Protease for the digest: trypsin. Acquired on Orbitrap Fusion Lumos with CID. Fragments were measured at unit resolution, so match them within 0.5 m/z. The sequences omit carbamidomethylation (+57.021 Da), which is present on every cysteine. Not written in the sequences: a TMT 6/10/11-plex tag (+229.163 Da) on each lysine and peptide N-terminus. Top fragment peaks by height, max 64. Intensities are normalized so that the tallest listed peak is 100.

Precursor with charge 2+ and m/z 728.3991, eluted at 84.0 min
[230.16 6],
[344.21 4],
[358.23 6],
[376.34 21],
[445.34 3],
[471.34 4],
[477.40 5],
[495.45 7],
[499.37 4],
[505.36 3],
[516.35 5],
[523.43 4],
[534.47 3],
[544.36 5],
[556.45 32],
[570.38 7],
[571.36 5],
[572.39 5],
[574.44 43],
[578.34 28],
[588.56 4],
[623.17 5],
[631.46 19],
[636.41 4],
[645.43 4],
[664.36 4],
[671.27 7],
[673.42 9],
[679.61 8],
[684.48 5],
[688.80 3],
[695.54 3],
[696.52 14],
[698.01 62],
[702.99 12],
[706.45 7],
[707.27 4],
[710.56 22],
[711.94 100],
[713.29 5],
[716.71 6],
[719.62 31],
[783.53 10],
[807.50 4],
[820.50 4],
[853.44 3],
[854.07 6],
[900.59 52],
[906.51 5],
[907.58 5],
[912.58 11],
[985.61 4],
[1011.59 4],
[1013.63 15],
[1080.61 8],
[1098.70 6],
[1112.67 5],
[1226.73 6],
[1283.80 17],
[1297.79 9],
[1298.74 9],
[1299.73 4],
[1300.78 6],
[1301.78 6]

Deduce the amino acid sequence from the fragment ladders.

The precursor sits at m/z 728.3991 with charge 2+, so the neutral mass is 1454.784 Da.

y series read C-terminus first; origin at water plus a proton (19.018):
y1 376.34: +357.32 = K(+229.16)
y2 505.36: +129.02 = E
y3 636.41: +131.05 = M
y4 783.53: +147.12 = F
y5 912.58: +129.05 = E
y6 1011.59: +99.01 = V
y7 1112.67: +101.08 = T
Subtracting the last y ion from MH+: 343.12 = N with the terminal +229.16

b series, read from the N-terminus, starting from a proton (1.007):
b1 344.21: +343.20 = N with the terminal +229.16
b2 445.34: +101.13 = T
b3 544.36: +99.02 = V
b4 673.42: +129.06 = E
b5 820.50: +147.08 = F
b7 1080.61: +260.11 = a gap (could be E + M, or F + L/I, or L/I + M(+15.99), or P + Y, in either order)
Delta (MH+ - H2O - last b): 357.17 = K(+229.16)

The match is NTVEFMEK (calculated mass 1454.784 Da).

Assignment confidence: 99%
Identified fragments:
344.21  b1
376.34  y1
445.34  b2
505.36  y2
516.35  a3
544.36  b3
636.41  y3
645.43  a4
673.42  b4
719.62  parent-H2O 2+
783.53  y4
820.50  b5
912.58  y5
1011.59  y6
1080.61  b7
1112.67  y7